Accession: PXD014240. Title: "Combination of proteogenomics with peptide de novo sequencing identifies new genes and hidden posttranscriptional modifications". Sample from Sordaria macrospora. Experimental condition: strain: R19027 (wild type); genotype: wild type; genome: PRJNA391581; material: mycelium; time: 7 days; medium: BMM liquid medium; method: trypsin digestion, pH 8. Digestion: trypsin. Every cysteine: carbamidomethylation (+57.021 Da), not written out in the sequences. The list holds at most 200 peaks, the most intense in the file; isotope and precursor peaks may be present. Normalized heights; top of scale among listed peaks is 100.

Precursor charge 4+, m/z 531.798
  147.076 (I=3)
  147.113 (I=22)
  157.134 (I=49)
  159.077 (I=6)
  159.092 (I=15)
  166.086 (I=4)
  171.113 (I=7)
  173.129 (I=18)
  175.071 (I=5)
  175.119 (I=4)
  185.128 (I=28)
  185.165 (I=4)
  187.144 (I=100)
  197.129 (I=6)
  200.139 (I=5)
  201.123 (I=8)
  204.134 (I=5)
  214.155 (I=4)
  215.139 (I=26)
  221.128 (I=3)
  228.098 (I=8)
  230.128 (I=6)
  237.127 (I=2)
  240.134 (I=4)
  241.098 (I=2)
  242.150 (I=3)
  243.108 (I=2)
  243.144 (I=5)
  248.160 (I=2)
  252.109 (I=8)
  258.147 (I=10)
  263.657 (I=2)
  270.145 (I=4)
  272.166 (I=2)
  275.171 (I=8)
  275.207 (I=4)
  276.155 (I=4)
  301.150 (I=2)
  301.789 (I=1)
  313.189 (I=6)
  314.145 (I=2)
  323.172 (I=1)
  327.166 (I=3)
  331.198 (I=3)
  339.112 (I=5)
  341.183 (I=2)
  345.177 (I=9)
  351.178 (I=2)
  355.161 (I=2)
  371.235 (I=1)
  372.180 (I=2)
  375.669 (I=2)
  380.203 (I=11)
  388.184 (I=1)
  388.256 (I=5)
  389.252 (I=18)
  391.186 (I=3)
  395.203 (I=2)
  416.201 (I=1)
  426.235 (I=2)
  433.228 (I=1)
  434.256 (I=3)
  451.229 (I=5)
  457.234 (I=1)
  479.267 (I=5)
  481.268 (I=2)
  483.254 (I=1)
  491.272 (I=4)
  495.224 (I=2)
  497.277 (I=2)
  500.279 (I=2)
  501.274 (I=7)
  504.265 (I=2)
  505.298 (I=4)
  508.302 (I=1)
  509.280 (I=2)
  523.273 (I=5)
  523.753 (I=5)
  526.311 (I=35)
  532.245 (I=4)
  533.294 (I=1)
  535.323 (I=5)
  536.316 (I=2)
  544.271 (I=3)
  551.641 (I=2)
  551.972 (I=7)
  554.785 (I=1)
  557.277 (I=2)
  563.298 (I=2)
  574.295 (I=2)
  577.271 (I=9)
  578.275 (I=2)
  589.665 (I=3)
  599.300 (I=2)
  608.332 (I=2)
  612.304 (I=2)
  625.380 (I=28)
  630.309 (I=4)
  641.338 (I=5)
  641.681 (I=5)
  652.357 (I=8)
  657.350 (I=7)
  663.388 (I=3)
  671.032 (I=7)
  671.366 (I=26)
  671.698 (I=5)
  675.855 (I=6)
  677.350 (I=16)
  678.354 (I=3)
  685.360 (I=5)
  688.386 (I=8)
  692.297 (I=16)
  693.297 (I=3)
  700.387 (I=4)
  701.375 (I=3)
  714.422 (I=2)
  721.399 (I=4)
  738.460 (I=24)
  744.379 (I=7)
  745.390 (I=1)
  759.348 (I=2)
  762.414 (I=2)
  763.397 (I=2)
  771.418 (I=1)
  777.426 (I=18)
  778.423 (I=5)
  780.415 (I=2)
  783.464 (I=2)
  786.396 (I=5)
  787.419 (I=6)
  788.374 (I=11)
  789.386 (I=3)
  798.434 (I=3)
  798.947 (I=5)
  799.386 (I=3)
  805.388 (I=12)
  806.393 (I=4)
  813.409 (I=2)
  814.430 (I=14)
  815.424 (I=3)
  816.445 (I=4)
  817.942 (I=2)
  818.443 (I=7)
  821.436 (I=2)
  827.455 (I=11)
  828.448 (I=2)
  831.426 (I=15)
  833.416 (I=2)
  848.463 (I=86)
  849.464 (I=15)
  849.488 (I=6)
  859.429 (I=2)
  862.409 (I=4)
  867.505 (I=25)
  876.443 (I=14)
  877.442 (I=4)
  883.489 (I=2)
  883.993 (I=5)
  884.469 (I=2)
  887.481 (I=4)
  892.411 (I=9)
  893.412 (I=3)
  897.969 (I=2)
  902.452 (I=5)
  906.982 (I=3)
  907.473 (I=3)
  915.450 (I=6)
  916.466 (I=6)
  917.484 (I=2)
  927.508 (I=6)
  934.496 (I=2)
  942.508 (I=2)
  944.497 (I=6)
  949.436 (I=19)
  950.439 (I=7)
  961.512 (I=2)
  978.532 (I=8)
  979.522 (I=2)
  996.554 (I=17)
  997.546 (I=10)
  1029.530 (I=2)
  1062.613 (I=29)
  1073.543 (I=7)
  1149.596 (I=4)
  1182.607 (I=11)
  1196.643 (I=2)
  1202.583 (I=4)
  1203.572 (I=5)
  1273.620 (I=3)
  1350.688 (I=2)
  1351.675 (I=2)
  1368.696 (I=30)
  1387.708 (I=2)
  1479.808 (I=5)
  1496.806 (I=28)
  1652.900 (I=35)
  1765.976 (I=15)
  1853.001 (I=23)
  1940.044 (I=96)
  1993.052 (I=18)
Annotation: 147.113: y1+, 275.207: y2+, 389.252: y3+, 526.311: y4+, 263.657: y4++, 625.380: y5+, 313.189: y5++, 738.460: y6+, 867.505: y7+, 434.256: y7++, 996.554: y8+, 1368.696: y12+, 1496.806: y13+, 798.434: y14++, 1652.900: y15+, 551.641: y15+++, 1765.976: y16+, 883.489: y16++, 1853.001: y17+, 1940.044: y18+, 671.032: y19+++, 185.128: b2+, 508.302: y4-H2O+, 509.280: y4-NH3+, 849.488: y7-H2O+, 978.532: y8-H2O+, 979.522: y8-NH3+, 1350.688: y12-H2O+, 675.855: y12-H2O++, 817.942: y15-H2O++, 818.443: y15-NH3++, 961.512: y18-H2O++, 1993.052: y19-H2O+, 341.183: b4-H2O+, 157.134: a2+, 147.076: internal SS-CO, 159.077: internal AS, 173.129: internal SI-CO, 175.071: internal SS, 201.123: internal SI, 243.144: internal NK, 252.109: internal HN, 301.150: internal KGD, 345.177: internal SSIG, 351.178: internal VHN, 380.203: internal HNK, 388.184: internal KGDS
Likeliest peptide: LASSIGVKGDSLEELVHNKK 0.99
Mods: none
Chemical formula: C92H158N26O31
Backbone bonds with an ion: 16 of 19
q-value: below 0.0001
Protein's organism: Sordaria macrospora
Looks chimeric with: IGSIDWESR, 2+, precursor 531.76. Ions: 171.113: b2+, 175.119: y1+, 258.147: b3+, 577.271: y4+, 692.297: y5+, 805.388: y6+, 892.411: y7+, 949.436: y8+